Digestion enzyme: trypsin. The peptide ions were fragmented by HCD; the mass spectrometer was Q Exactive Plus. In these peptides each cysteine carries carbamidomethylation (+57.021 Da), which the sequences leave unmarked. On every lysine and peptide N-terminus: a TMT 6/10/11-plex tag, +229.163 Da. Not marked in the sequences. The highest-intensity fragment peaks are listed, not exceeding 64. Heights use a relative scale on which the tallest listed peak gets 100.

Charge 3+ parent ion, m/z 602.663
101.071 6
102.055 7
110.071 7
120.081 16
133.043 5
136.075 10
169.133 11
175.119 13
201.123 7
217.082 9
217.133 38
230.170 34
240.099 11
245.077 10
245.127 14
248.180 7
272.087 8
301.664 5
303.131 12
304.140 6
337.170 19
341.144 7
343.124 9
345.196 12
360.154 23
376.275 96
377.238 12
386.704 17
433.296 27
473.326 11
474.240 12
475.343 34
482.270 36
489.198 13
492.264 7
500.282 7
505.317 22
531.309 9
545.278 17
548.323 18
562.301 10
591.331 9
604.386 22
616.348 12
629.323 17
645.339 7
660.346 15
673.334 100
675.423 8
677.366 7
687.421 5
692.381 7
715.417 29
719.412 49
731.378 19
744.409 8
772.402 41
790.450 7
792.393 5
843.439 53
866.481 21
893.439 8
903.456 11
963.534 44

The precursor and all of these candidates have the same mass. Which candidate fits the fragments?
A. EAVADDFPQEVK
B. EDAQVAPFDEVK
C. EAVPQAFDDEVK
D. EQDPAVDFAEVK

B fits best.

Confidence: near certain
Annotation: b4+ = 673.33, y1+ = 376.28, b6+ = 843.44, y4+ = 719.41, y6+ = 963.53, b5+ = 772.40, internal-PF-CO = 217.13, y6++ = 482.27, whole tag = 230.17, y2+ = 475.34, internal-PFD = 360.15, y3+ = 604.39, y5+ = 866.48, b3+ = 545.28, imm(F) = 120.08, internal-PF = 245.13, internal-PFDE = 489.20, b2+ = 474.24, internal-DE = 245.08, internal-DE-CO = 217.08, a5+ = 744.41, imm(E) = 102.06, a4+ = 645.34, imm(Q) = 101.07